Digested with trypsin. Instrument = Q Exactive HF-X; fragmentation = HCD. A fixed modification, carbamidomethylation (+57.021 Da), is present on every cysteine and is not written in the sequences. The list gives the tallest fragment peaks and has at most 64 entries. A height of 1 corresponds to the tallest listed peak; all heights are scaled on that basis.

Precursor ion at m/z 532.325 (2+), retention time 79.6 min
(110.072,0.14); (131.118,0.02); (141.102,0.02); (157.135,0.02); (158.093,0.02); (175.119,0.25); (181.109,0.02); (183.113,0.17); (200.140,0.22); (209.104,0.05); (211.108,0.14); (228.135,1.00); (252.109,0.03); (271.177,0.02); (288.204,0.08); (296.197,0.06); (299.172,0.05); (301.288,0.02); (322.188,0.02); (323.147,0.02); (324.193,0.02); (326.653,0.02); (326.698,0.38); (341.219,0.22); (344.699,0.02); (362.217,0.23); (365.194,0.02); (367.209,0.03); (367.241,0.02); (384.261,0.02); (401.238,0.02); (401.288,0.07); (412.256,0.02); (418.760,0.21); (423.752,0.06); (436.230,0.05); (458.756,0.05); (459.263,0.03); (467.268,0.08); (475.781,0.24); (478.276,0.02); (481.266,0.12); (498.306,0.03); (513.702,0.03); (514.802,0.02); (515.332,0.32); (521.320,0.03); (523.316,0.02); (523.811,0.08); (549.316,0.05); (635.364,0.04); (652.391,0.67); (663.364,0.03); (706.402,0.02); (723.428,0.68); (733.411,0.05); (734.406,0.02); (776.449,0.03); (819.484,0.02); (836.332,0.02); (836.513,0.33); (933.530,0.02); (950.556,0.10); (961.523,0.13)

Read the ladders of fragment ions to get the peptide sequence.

Precursor at m/z 532.325 and 2+, hence neutral mass 1062.635 Da.

Reading the y ions from the C-terminus, with water plus a proton (19.018) as the start:
y1 175.119: +156.101 = R
y2 288.204: +113.085 = L/I
y3 401.288: +113.084 = L/I
y4 515.332: +114.044 = N
y5 652.391: +137.059 = H
y6 723.428: +71.037 = A
y7 836.513: +113.085 = L/I
y8 950.556: +114.043 = N
MH+ exceeds the last y ion by 113.09, corresponding to L/I

The b series goes from the N-terminus, and its starting value is a proton (1.007):
b2 228.135: +227.128 = a gap that could be A + R, or L/I + N, or Q + V
b3 341.219: +113.084 = L/I
b4 412.256: +71.037 = A
b5 549.316: +137.060 = H
b6 663.364: +114.048 = N
b7 776.449: +113.085 = L/I
Going from the last b ion to the whole peptide (MH+ minus water): 269.18 = a gap that could be L/I + R

Matched peptide: LNLAHNILR. Calculated mass: 1062.630 Da. The steps do not tell L from I, so the letters chosen there are not shown by the ladders.

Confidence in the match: 99%
Fragment ions: 228.135 -> b2; 723.428 -> y6; 652.391 -> y5; 326.698 -> y5(2+); 836.513 -> y7; 515.332 -> y4; 175.119 -> y1; 475.781 -> y8(2+); 362.217 -> y6(2+); 200.140 -> a2; 341.219 -> b3; 418.760 -> y7(2+); 211.108 -> b2-NH3; 110.072 -> imm(H); 950.556 -> y8; 523.811 -> precursor-NH3(2+); 467.268 -> y8-NH3(2+); 288.204 -> y2; 401.288 -> y3; 299.172 -> int(NLA); 549.316 -> b5; 436.230 -> int(NLAH); 209.104 -> int(AH); 635.364 -> y5-NH3; 663.364 -> b6; 498.306 -> y4-NH3; 776.449 -> b7; 521.320 -> a5; 252.109 -> int(HN); 158.093 -> y1-NH3; 706.402 -> y6-NH3; 271.177 -> y2-NH3; 365.194 -> int(HNI); 819.484 -> y7-NH3; 322.188 -> int(LAH); 412.256 -> b4; 323.147 -> int(AHN); 523.316 -> precursor-H2O(2+); 181.109 -> int(AH-CO); 384.261 -> y3-NH3; 478.276 -> int(HNIL); 933.530 -> y8-NH3; 324.193 -> b3-NH3